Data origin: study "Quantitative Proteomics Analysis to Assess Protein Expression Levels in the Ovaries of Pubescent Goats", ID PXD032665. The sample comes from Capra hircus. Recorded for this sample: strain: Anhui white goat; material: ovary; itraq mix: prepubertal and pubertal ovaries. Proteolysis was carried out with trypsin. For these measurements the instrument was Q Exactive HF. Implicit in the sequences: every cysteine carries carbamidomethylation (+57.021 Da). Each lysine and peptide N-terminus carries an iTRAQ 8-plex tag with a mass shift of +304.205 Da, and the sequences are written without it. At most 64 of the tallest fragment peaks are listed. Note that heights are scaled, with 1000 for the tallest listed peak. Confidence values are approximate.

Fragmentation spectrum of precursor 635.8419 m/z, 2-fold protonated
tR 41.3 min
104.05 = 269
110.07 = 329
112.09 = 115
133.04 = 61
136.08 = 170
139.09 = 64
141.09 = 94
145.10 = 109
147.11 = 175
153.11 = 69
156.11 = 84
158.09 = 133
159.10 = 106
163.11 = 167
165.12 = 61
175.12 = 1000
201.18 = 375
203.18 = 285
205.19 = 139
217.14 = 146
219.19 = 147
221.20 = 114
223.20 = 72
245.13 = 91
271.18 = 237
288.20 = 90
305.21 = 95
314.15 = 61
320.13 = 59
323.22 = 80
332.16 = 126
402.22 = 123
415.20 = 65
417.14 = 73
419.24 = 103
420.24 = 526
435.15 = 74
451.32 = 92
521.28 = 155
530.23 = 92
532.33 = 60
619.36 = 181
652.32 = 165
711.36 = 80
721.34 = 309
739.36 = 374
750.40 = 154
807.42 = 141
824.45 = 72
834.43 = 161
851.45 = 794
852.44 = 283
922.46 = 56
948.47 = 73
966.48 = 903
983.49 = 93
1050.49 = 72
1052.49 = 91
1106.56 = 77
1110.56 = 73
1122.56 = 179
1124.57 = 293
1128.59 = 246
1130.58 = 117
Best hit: DTMSLMIR (firm, 99%)
PTMs: only the fixed ones; Elemental formula: C46[13C]7H95N14[15N]O16S2; Intensity explained: 53%; Observed mass: 1269.669 Da; Stretches of unproven order: none
Assigned peaks:
  104.05 immonium M
  112.09 immonium R-NH3
  158.09 y1-NH3
  175.12 y1
  217.14 internal-LM-CO
  245.13 internal-LM
  271.18 y2-NH3
  288.20 y2
  305.21 tag ion
  314.15 internal-MSL-H2O
  320.13 internal-TMS
  332.16 internal-MSL
  402.22 y3-NH3
  419.24 y3
  420.24 b1
  521.28 b2
  532.33 y4
  619.36 y5
  652.32 b3
  711.36 a4
  721.34 b4-H2O
  739.36 b4
  750.40 y6
  824.45 a5
  834.43 b5-H2O
  851.45 y7
  852.44 b5
  983.49 b6